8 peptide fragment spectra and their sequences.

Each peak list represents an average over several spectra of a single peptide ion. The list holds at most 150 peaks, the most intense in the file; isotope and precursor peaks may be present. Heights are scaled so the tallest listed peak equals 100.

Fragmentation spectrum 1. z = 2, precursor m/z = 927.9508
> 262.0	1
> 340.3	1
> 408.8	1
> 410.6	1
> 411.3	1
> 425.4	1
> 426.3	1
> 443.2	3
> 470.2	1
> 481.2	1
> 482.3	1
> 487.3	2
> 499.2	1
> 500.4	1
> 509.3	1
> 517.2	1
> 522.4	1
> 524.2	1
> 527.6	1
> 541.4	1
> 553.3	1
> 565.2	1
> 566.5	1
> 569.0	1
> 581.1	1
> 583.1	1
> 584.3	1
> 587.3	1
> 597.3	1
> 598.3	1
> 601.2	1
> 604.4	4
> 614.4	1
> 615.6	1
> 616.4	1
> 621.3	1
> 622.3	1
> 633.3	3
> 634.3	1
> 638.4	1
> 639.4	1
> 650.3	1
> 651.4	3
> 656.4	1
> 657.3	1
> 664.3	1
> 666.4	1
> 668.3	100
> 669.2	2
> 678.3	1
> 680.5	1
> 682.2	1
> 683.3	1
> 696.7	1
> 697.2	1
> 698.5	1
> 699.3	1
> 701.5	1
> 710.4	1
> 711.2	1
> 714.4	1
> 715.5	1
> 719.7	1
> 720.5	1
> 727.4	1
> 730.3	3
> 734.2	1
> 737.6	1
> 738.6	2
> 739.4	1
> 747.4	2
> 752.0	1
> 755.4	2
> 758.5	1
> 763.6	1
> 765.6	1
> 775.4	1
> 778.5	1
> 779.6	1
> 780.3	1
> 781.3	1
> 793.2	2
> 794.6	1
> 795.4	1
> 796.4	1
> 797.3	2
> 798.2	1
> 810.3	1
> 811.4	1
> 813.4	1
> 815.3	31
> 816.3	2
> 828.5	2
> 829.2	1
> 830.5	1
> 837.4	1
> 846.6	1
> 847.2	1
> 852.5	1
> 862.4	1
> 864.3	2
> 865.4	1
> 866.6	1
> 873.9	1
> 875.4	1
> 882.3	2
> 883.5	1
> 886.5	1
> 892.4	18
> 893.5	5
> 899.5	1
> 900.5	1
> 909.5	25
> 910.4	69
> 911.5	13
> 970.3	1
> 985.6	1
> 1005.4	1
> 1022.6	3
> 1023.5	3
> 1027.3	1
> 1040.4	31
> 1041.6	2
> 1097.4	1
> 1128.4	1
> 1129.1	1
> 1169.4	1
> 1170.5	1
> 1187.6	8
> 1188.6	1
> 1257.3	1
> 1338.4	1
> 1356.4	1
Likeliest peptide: LNVGDVETVIFPQNM[+15.9949]Y (confidence 90%)
Share of listed intensity explained: 73%; From protein: Triosephosphate isomerase (tpi1, P07669); Taxon: Schizosaccharomyces pombe; Residues the ladder does not order: L1-I10, P12-Q13, N14-Y16
Annotated peaks: 443.2 (y3) | 651.4 (y5-NH3) | 668.3 (y5) | 669.2 (y5 isotope) | 815.3 (y6) | 816.3 (y6 isotope) | 909.5 (b9-H2O) | 910.4 (y7-H2O) | 911.5 (y7-H2O isotope) | 1022.6 (b10-H2O) | 1023.5 (b10-NH3) | 1040.4 (b10) | 1041.6 (b10 isotope) | 1187.6 (b11) | 1188.6 (b11 isotope)

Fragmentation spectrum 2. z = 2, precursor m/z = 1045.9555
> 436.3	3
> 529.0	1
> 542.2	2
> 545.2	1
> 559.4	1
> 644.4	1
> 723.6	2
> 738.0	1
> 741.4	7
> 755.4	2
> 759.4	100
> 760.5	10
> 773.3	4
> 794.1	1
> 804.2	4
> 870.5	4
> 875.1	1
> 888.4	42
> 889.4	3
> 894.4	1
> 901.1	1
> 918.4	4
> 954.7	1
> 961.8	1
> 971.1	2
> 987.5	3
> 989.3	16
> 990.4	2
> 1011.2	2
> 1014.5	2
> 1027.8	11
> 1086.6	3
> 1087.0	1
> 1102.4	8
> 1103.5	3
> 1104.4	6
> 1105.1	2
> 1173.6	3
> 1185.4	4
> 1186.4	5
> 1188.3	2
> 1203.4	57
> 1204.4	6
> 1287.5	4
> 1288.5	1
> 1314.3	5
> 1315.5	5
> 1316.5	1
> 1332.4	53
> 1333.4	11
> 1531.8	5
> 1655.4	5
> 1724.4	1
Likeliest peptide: Q[-17.0265]FDSVDENADVEPPESTTK (confidence 99%)
Share of listed intensity explained: 85%; From protein: Zuotin (zuo1, Q9Y7I8); Taxon: Schizosaccharomyces pombe; Residues the ladder does not order: Q1-E7, P13-E15, S16-K19
Annotated peaks: 436.3 (y4) | 542.2 (b5-H2O) | 741.4 (y7-H2O) | 759.4 (y7) | 760.5 (y7 isotope) | 804.2 (b7) | 888.4 (y8) | 889.4 (y8 isotope) | 918.4 (b8) | 987.5 (y9) | 989.3 (b9) | 1102.4 (y10) | 1103.5 (y10 isotope) | 1104.4 (b10) | 1173.6 (y11) | 1185.4 (b11-H2O) | 1186.4 (b11-NH3) | 1203.4 (b11) | 1204.4 (b11 isotope) | 1287.5 (y12) | 1288.5 (y12 isotope) | 1314.3 (b12-H2O) | 1332.4 (b12) | 1333.4 (b12 isotope)

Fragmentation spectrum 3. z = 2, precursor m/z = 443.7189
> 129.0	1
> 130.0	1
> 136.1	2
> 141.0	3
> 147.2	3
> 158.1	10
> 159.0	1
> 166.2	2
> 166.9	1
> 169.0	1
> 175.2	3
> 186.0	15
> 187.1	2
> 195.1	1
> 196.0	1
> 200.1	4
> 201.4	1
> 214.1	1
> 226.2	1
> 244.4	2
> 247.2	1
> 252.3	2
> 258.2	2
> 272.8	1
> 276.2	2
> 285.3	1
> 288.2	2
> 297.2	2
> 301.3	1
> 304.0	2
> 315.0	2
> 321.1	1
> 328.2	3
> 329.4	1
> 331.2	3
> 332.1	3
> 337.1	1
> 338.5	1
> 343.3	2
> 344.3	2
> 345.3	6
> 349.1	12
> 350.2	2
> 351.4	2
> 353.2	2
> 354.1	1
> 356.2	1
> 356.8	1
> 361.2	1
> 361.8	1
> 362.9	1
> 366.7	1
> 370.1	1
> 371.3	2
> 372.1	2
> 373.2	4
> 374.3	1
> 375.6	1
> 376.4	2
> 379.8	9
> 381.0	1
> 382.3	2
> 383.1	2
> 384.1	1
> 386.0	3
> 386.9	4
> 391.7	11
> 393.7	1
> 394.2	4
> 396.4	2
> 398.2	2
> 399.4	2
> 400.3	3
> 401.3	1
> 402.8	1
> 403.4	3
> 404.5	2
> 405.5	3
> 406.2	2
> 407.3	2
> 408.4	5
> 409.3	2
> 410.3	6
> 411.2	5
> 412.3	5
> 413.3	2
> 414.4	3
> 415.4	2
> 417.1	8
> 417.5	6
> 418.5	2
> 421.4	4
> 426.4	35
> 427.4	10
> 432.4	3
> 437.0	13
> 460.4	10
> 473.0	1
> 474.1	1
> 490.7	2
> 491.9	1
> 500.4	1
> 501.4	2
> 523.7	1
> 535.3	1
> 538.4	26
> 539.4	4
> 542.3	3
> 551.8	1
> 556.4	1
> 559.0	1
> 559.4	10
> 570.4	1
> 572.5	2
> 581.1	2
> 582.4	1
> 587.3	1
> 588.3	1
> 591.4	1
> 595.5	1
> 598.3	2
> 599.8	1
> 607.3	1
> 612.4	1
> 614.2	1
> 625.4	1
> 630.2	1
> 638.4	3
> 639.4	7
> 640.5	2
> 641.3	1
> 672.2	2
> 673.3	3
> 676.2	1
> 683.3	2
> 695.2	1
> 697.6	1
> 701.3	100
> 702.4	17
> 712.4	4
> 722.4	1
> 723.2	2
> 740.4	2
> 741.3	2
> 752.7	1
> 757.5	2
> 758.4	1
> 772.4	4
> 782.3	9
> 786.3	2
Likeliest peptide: NAYVYEK (confidence 95%)
Share of listed intensity explained: 36%; From protein: Actin-related protein 2/3 complex subunit 1 (arc1, P78774); Taxon: Schizosaccharomyces pombe; Residues the ladder does not order: V4-Y5
Annotated peaks: 147.2 (y1) | 158.1 (a2) | 186.0 (b2) | 276.2 (y2) | 331.2 (b3-H2O) | 332.1 (b3-NH3) | 349.1 (b3) | 350.2 (b3 isotope) | 538.4 (y4) | 539.4 (y4 isotope) | 701.3 (y5) | 702.4 (y5 isotope) | 772.4 (y6)

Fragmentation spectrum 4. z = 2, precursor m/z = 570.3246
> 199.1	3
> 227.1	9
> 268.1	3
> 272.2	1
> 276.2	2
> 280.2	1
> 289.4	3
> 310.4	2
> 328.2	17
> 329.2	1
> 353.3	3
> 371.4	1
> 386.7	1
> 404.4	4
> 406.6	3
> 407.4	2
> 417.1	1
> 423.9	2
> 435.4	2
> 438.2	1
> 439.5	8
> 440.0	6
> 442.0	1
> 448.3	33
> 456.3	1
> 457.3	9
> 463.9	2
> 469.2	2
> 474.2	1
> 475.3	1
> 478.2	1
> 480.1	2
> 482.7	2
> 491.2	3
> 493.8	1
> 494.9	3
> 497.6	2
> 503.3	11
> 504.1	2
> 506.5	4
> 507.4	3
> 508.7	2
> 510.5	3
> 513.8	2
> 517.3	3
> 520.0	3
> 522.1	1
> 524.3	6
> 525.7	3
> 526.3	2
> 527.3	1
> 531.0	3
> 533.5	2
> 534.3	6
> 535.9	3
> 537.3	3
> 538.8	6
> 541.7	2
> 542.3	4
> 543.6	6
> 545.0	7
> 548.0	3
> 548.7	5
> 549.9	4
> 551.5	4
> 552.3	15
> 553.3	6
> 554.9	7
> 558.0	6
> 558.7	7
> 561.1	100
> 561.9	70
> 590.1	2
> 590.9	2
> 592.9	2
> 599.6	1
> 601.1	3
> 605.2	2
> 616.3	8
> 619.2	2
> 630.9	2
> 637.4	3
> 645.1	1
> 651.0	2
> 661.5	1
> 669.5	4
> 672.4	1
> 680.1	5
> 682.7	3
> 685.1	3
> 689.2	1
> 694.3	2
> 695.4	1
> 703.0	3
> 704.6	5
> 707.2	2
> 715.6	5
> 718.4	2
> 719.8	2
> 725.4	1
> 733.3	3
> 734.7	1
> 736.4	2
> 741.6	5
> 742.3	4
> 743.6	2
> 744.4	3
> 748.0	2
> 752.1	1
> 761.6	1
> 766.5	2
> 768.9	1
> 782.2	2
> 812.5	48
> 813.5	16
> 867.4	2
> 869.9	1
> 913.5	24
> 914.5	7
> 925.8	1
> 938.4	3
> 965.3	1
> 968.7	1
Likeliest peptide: PETPVIVQTR (confidence 99%)
Share of listed intensity explained: 45%; From protein: Large ribosomal subunit protein uL15A (rpl2802, P36585); Taxon: Schizosaccharomyces pombe; Residues the ladder does not order: P1-E2, P4-V5, Q8-R10
Annotated peaks: 199.1 (a2) | 227.1 (b2) | 328.2 (b3) | 448.3 (y8-H2O 2+) | 457.3 (y8 2+) | 503.3 (y4) | 504.1 (y4 isotope) | 524.3 (b5) | 561.1 (precursor-H2O 2+) | 616.3 (y5) | 637.4 (b6) | 736.4 (b7) | 812.5 (y7) | 813.5 (y7 isotope) | 913.5 (y8) | 914.5 (y8 isotope)

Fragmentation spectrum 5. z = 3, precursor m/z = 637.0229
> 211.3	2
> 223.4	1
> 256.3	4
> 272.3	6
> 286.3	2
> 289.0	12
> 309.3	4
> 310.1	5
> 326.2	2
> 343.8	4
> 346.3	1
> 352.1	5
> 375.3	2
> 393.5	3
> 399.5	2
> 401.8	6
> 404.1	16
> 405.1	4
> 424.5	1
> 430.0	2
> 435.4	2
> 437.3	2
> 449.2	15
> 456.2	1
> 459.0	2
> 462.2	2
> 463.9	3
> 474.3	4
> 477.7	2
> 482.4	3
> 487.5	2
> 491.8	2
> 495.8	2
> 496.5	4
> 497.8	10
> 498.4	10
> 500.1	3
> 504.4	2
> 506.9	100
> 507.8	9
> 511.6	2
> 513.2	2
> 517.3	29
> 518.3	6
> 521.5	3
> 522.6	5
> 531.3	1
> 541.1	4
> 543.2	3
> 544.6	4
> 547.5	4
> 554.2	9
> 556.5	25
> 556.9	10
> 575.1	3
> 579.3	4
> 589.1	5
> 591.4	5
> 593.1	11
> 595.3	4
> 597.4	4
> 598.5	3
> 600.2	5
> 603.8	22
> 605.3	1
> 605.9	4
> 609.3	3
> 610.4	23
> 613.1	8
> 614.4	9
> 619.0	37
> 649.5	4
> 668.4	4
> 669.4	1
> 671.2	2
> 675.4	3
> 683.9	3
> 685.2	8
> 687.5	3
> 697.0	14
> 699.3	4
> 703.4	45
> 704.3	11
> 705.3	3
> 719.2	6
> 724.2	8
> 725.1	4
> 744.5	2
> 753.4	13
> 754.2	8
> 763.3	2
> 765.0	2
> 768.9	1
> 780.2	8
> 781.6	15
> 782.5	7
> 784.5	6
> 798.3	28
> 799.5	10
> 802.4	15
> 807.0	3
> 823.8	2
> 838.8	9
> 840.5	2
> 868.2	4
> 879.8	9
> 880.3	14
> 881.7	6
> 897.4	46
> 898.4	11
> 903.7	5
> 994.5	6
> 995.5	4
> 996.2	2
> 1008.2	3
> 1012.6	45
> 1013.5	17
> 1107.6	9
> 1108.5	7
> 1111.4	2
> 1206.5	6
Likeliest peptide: LSDNLAALVPIVWIDNR (confidence 99%)
Share of listed intensity explained: 54%; From protein: Ribosomal RNA-processing protein 1 homolog (SPBC9B6.07, Q9Y7M6); Taxon: Schizosaccharomyces pombe; Residues the ladder does not order: L1-N4, A7-L8, P10-I11, N16-R17
Annotated peaks: 289.0 (y2) | 404.1 (y3) | 405.1 (y3 isotope) | 430.0 (b4) | 449.2 (b9 2+) | 497.8 (b10 2+ or y8-H2O 2+) | 506.9 (y8 2+) | 517.3 (y4) | 518.3 (y4 isotope) | 543.2 (b5) | 554.2 (b11 2+) | 556.5 (y9 2+) | 603.8 (b12 2+ or y10-H2O 2+) | 614.4 (b6) | 683.9 (y12 2+) | 685.2 (b7 or y5-H2O) | 697.0 (b13 2+) | 703.4 (y5) | 704.3 (y5 isotope) | 753.4 (b14 2+) | 798.3 (b8) | 802.4 (y6) | 897.4 (b9) | 1012.6 (y8) | 1013.5 (y8 isotope) | 1107.6 (b11) | 1108.5 (b11 isotope)

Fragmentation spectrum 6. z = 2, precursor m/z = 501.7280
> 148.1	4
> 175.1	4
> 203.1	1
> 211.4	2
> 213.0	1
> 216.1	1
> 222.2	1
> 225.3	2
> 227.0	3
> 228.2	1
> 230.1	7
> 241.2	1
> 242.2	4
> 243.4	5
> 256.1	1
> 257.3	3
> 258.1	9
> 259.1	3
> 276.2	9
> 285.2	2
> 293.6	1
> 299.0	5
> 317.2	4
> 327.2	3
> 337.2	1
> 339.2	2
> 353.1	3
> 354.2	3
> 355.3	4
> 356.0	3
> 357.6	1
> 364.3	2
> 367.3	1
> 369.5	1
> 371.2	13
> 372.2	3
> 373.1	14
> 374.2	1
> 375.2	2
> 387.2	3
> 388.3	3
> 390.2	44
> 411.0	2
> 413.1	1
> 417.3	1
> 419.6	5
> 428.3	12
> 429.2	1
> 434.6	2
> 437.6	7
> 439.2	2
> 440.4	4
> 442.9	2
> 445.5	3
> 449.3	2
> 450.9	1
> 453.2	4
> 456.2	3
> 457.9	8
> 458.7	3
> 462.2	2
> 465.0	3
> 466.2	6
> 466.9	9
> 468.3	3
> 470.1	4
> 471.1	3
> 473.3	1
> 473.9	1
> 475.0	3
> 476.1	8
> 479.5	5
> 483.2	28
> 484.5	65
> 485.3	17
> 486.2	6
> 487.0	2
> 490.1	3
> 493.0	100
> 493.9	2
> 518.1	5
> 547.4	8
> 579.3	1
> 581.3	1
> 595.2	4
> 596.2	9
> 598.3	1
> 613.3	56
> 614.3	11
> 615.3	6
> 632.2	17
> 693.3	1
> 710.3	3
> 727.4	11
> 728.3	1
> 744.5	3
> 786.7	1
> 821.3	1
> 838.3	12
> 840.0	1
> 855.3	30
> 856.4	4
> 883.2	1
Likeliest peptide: LQENQNQE (confidence 99%)
Share of listed intensity explained: 53%; From protein: Vigilin 1 (vgl1, O59810); Taxon: Schizosaccharomyces pombe; Residues the ladder does not order: L1-Q2
Annotated peaks: 148.1 (y1) | 242.2 (b2) | 258.1 (y2-H2O) | 276.2 (y2) | 354.2 (b3-NH3) | 371.2 (b3) | 373.1 (y3-NH3) | 374.2 (y3-NH3 isotope) | 390.2 (y3) | 468.3 (b4-NH3) | 485.3 (b4) | 486.2 (b4 isotope) | 493.0 (precursor-H2O 2+) | 596.2 (b5-NH3) | 613.3 (b5) | 632.2 (y5) | 710.3 (b6-NH3) | 727.4 (b6) | 728.3 (b6 isotope) | 838.3 (b7-NH3) | 855.3 (b7) | 856.4 (b7 isotope)

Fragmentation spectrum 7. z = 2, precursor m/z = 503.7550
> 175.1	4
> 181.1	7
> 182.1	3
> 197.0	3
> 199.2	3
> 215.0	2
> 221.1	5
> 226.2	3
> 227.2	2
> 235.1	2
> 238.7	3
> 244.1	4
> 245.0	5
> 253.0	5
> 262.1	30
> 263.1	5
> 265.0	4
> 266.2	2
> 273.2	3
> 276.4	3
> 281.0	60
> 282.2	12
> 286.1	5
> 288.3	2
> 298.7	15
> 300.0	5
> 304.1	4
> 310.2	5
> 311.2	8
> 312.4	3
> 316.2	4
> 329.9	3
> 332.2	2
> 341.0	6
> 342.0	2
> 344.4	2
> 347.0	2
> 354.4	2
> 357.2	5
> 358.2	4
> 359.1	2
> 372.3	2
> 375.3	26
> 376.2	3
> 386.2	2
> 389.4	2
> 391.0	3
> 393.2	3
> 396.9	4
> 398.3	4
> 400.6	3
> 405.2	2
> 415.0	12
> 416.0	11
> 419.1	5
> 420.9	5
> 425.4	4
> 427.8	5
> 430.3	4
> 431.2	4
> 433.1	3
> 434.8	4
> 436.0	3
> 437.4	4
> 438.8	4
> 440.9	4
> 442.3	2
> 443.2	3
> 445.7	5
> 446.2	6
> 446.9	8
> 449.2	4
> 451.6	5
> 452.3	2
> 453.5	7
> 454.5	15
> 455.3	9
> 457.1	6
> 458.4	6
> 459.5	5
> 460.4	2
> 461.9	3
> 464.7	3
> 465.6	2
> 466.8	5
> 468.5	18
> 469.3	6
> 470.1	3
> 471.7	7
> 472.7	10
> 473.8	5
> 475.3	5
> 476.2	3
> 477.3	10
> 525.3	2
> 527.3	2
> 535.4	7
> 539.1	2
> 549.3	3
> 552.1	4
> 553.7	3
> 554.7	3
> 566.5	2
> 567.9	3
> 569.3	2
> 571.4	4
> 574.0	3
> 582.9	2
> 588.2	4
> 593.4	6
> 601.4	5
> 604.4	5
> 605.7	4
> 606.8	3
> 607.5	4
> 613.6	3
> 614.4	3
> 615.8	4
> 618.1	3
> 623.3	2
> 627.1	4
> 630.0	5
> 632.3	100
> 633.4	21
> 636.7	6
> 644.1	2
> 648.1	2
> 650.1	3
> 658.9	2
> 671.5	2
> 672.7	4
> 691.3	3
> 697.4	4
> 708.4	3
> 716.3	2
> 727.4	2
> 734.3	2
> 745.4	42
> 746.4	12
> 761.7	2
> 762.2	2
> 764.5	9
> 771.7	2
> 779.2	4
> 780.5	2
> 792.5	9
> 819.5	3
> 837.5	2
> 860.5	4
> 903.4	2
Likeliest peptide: NM[+15.9949]LPPQYK (confidence 99%)
Share of listed intensity explained: 29%; From protein: Protein transport protein sec23-1 (sec231, O74873); Taxon: Schizosaccharomyces pombe; Residues the ladder does not order: N1-M2, P4-Q6
Annotated peaks: 244.1 (b2-H2O) | 262.1 (b2) | 310.2 (y2) | 357.2 (b3-H2O) | 375.3 (b3) | 376.2 (b3 isotope) | 632.3 (y5) | 633.4 (y5 isotope) | 697.4 (b6) | 745.4 (y6) | 746.4 (y6 isotope) | 860.5 (b7)

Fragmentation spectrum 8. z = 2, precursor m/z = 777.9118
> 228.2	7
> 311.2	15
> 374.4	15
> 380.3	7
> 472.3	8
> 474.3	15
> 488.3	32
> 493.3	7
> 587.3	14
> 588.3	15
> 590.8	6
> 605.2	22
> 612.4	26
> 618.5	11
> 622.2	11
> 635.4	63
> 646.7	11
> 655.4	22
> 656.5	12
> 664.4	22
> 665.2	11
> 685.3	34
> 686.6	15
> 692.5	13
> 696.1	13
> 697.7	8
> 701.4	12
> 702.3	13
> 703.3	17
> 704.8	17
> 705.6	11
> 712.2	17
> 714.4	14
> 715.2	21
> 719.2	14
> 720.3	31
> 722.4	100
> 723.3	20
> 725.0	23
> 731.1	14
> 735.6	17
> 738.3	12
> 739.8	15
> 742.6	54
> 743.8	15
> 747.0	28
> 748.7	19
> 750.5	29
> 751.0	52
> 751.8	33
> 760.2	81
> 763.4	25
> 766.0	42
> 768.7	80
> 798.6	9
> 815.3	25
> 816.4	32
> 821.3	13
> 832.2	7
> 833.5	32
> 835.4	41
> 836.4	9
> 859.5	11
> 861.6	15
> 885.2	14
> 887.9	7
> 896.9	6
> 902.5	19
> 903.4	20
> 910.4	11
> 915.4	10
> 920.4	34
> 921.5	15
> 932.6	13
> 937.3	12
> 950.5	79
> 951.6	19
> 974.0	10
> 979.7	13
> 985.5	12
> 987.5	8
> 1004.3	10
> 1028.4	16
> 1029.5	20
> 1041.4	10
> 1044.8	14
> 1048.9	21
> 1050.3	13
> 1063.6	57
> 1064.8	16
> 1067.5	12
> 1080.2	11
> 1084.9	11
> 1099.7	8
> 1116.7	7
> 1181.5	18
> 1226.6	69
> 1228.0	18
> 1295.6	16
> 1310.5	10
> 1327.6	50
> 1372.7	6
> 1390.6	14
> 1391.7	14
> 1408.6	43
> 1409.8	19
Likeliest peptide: NLTYLDLSFNNIK (confidence 99%)
Share of listed intensity explained: 45%; From protein: Protein phosphatase 1 regulatory subunit SDS22 (sds22, P22194); Taxon: Schizosaccharomyces pombe; Residues the ladder does not order: N1-L2
Annotated peaks: 228.2 (b2) | 311.2 (b3-H2O) | 474.3 (b4-H2O) | 488.3 (y4) | 587.3 (b5-H2O) | 588.3 (b5-NH3) | 635.4 (y5) | 664.4 (y11 2+) | 702.3 (b6-H2O) | 703.3 (b6-NH3) | 720.3 (b6) | 722.4 (y6) | 723.3 (y6 isotope) | 768.7 (precursor-H2O 2+) | 816.4 (b7-NH3) | 833.5 (b7) | 835.4 (y7) | 836.4 (y7 isotope) | 902.5 (b8-H2O) | 903.4 (b8-NH3) | 920.4 (b8) | 921.5 (b8 isotope) | 950.5 (y8) | 951.6 (y8 isotope) | 1063.6 (y9) | 1067.5 (b9) | 1181.5 (b10) | 1226.6 (y10) | 1295.6 (b11) | 1327.6 (y11) | 1390.6 (b12-H2O) | 1408.6 (b12)

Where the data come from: The sample originates from Schizosaccharomyces pombe. Fragmentation by CID. Expect fragment mass errors of up to 0.5 m/z.